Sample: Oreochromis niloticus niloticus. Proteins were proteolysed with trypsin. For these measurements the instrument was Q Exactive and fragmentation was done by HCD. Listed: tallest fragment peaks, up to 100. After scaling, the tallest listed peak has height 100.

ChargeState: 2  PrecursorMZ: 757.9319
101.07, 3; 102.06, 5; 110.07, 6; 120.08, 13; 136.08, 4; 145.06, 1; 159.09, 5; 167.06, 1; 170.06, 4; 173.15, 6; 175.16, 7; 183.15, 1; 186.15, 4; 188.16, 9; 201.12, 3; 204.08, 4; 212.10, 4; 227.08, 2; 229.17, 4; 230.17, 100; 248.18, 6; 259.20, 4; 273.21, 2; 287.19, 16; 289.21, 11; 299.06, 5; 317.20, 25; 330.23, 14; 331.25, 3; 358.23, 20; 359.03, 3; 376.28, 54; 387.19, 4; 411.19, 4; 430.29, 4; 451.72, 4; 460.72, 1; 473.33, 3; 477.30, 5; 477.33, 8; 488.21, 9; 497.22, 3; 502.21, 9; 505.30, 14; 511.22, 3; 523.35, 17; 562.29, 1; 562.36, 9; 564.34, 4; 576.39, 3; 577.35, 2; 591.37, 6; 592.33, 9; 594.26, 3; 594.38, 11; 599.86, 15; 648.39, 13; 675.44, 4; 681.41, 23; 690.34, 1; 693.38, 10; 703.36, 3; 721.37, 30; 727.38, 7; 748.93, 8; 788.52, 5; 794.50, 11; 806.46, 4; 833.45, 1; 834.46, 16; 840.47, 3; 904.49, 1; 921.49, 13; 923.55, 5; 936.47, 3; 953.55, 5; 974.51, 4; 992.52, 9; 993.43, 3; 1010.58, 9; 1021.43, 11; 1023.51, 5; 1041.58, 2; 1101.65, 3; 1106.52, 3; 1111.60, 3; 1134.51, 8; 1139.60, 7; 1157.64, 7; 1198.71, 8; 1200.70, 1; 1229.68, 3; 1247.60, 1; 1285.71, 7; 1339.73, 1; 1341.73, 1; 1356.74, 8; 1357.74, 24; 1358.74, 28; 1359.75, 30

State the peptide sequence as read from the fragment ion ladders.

Since the precursor at m/z 757.9319 has charge 2+, its neutral mass is 1513.849 Da.

y-ion ladder, read starting at the C-terminus, from H2O plus a proton (19.018):
y1 376.28: +357.26 = K(+229.16)
y2 523.35: +147.07 = F
y3 594.38: +71.03 = A
y4 681.41: +87.03 = S
y5 794.50: +113.09 = L/I
y6 923.55: +129.05 = E
y7 1010.58: +87.03 = S
y8 1157.64: +147.06 = F
Remainder from the last y ion to MH+: 357.22 = a gap (could be Q, or A + G, after taking off the terminal +229.16, in either order)

b-ion series, N-terminus onward, starting at 1.007 (a proton):
b1 287.19: +286.18 = G with the terminal +229.16
b2 358.23: +71.04 = A
b3 505.30: +147.07 = F
b4 592.33: +87.03 = S
b5 721.37: +129.04 = E
b6 834.46: +113.09 = L/I
b7 921.49: +87.03 = S
b8 992.52: +71.03 = A
b9 1139.60: +147.08 = F
Subtract the last b ion from the whole peptide (MH+, less water): 357.25 = K(+229.16)

We match the spectrum to (tmt)-GAFSEISAFK(tmt), calculated mass 1513.855 Da. The masses do not tell L from I, so that choice is not read from the ladders.

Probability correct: 90%
Assigned peaks: 230.17 -> tag ion; 376.28 -> y1+; 721.37 -> b5+; 681.41 -> y4+; 358.23 -> b2+; 523.35 -> y2+; 834.46 -> b6+; 287.19 -> b1+; 505.30 -> b3+; 330.23 -> a2+; 120.08 -> imm. F; 921.49 -> b7+; 594.38 -> y3+; 794.50 -> y5+; 693.38 -> a5+; 592.33 -> b4+; 992.52 -> b8+; 1010.58 -> y7+; 748.93 -> p-H2O++; 1157.64 -> y8+; 1139.60 -> b9+; 102.06 -> imm. E; 923.55 -> y6+; 477.30 -> a3+; 974.51 -> b8-H2O+; 564.34 -> a4+; 259.20 -> a1+; 806.46 -> a6+; 703.36 -> b5-H2O+; 1111.60 -> a9+; 577.35 -> y3-NH3+